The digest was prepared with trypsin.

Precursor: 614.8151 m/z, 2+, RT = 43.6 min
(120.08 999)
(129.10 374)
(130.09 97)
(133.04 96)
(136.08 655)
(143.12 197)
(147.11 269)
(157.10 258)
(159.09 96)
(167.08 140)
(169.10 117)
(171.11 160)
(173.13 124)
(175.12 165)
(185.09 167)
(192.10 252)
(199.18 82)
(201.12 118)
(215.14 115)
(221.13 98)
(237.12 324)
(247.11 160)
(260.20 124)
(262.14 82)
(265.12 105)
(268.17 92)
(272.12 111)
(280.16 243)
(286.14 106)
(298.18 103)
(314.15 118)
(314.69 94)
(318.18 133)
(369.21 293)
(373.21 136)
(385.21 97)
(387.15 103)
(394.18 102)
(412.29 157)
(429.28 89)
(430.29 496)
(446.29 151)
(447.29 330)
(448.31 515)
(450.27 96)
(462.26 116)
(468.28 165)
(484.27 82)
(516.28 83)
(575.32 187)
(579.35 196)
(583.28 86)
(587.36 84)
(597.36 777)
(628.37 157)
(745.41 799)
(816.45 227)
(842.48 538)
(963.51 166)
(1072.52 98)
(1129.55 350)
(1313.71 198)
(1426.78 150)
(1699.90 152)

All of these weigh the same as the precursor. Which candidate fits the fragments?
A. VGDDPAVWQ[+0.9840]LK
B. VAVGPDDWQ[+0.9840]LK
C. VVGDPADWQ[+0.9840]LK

The answer is A.

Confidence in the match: 98%
Peak labels:
mz,ion
745.41,y6
842.48,y7
129.10,a2
1129.55,y10
147.11,y1
157.10,b2
575.32,y4
260.20,y2
272.12,b3
387.15,b4
1072.52,y9
130.09,y1-NH3
159.09,immonium W
268.17,internal PAV
583.28,internal PAVWQ[+0.9840]